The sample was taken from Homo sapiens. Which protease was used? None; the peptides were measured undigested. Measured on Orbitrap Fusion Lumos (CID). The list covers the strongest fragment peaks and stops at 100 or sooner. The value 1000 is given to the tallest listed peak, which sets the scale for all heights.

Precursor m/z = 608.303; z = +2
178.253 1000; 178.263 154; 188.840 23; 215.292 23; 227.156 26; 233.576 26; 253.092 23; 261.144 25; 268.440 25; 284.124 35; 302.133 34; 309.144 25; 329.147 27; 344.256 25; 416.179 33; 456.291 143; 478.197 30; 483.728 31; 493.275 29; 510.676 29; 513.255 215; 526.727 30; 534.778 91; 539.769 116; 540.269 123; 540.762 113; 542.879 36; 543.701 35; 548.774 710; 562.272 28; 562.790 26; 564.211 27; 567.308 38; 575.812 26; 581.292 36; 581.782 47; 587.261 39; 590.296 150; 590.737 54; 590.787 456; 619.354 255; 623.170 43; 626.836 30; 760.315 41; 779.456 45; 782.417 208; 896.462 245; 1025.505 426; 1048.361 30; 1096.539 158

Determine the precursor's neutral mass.
Result 1214.591 Da; calc: (m/z − 1.00728) × 2.

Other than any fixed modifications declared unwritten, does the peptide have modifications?
No, none to report.

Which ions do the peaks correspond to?
y6 (760.315), b4 (456.291), b5 (619.354), b6 (782.417), b7 (896.462), b8 (1025.505), b8++ (513.255), b9 (1096.539), b9++ (548.774), y3-H2O (302.133), y4-H2O (416.179), b9-H2O++ (539.769), b9-H2O++ isotope (540.269)

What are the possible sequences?
RISVYYNEAT
Posterior probability: 99%

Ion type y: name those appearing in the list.
y6.